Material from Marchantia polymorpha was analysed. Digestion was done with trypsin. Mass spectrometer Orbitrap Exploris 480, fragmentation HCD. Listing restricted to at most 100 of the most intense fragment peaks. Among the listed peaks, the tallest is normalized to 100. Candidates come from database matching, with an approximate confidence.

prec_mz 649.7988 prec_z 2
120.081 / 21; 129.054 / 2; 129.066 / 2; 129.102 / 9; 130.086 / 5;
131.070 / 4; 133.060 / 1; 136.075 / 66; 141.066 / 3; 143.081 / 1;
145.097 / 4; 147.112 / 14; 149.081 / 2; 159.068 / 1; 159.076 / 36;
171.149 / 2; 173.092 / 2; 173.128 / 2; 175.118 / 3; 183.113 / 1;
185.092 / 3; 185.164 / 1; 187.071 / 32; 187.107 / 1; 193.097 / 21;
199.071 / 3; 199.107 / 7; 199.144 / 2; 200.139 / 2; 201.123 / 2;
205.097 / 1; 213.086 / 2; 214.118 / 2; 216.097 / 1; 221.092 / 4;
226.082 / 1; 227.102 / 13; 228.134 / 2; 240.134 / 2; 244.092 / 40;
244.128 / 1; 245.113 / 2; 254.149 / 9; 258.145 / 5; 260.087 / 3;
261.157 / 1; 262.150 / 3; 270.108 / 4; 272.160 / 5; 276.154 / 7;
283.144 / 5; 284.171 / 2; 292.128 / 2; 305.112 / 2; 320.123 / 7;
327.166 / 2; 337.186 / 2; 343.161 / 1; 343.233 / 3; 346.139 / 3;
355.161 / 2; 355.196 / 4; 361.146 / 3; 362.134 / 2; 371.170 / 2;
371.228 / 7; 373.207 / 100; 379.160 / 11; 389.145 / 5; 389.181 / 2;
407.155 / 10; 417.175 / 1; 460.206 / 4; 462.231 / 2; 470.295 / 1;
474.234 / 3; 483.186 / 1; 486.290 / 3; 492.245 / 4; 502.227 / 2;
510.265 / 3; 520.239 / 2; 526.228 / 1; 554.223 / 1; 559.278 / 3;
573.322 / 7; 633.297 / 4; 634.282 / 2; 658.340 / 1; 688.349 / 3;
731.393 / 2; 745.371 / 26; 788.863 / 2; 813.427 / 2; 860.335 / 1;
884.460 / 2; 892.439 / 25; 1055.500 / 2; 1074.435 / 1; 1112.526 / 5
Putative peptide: DAGYFGDSIPEK
Certainty: firm, 99%
Modified residues: none
Precursor error: +0.3 ppm
Matched intensity: 77%
Cleavages seen: 10 of 11
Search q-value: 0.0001
Measured neutral mass: 1297.583 Da
Residues the ladder does not order: D1-A2
What each peak is:
* 373.207 = y3
* 136.075 = imm(Y)
* 244.092 = b3
* 159.076 = a2
* 187.071 = b2
* 745.371 = y7
* 892.439 = y8
* 120.081 = imm(F)
* 193.097 = internal GY-CO
* 147.112 = y1
* 227.102 = internal PE
* 379.160 = a4
* 407.155 = b4
* 129.102 = y1-H2O
* 276.154 = y2
* 320.123 = internal FGD
* 199.107 = internal PE-CO
* 573.322 = y5
* 389.145 = b4-H2O
* 258.145 = y2-H2O
* 1112.526 = y10
* 130.086 = y1-NH3
* 355.196 = y3-H2O
* 221.092 = internal GY
* 688.349 = y6
* 486.290 = y4
* 260.087 = internal GDS
* 129.066 = internal AG
* 1055.500 = y9
* 173.128 = internal SI-CO
* 201.123 = internal SI
* 292.128 = internal AGY
* 205.097 = internal FG
* 216.097 = a3
* 483.186 = internal YFGD
* 526.228 = a5
* 226.082 = b3-H2O
* 183.113 = internal SI-H2O
* 554.223 = b5